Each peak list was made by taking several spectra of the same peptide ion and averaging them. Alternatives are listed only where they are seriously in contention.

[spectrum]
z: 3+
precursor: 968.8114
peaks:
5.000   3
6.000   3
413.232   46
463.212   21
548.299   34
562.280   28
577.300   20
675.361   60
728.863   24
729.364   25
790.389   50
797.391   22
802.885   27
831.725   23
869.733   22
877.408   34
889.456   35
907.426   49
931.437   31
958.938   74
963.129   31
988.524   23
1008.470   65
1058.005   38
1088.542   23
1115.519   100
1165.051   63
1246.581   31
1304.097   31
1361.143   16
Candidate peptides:
1. LALDYVDVVYC(cam)HRPDASTPVEETVR - almost certain, 99%
Modified residues: carbamidomethylation on C11
Monoisotopic mass: 2903.4124 Da
Cleavages seen: 13 of 24
Stretches of unproven order: L1-A2, P14-D15, A16-R25
Peaks accounted for:
  1115.519 y19²⁺
  958.938 y16²⁺
  1008.470 y17²⁺
  1165.051 y20²⁺
  675.361 b6
  790.389 b7
  907.426 y23³⁺
  413.232 b4
  1058.005 y18²⁺
  889.456 b8
  877.408 y15²⁺
  963.129 p-NH3³⁺
  1304.097 y22²⁺
  1246.581 y21²⁺
  802.885 b13²⁺
  729.364 y13²⁺ isotope
  728.863 y13²⁺
  1088.542 y10
  988.524 b9
  797.391 y14²⁺
  869.733 y22³⁺
  463.212 internal ALDY

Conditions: Sampled organism(s): Zea mays. Frag. method: CID.